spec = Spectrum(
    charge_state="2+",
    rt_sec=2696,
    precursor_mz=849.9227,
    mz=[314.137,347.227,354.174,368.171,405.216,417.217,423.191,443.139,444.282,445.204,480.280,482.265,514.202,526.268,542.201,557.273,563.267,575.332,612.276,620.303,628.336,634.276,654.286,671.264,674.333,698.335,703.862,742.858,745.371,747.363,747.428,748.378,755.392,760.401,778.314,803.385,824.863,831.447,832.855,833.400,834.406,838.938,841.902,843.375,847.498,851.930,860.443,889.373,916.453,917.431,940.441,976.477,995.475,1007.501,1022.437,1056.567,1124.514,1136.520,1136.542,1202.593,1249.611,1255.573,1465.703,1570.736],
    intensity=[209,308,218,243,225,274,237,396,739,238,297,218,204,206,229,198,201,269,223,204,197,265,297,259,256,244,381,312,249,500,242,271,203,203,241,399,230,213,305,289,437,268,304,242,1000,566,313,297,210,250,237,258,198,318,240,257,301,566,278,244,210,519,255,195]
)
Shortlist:
  KGLQEFYEEMPISK 0.99
Modified residues: none | Elemental formula: C77H119N17O24S | Monoisotopic mass: 1697.8335 Da | Intensity explained: 17% | Cleavages seen: 7 of 13 | Residues whose order the peaks leave open: G2-Y7, S13-K14
Peak annotations:
y4+: 444.282
b10+: 1255.573
y3+: 347.227
b9+: 1124.514
y7+: 833.400
y5+: 575.332
b12+: 1465.703
y9-H2O++: 563.267
b8+: 995.475
y13+: 1570.736

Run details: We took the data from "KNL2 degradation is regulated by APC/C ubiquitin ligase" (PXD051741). The sample comes from Arabidopsis thaliana. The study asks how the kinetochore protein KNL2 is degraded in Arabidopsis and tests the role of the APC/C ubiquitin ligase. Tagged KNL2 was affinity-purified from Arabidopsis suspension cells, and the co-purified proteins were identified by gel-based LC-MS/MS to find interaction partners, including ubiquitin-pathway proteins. Recorded for this sample: extract: IgG bead affinity purification, in-gel tryptic digest. The protein sample was treated with trypsin for digestion. Spectrometer: maXis.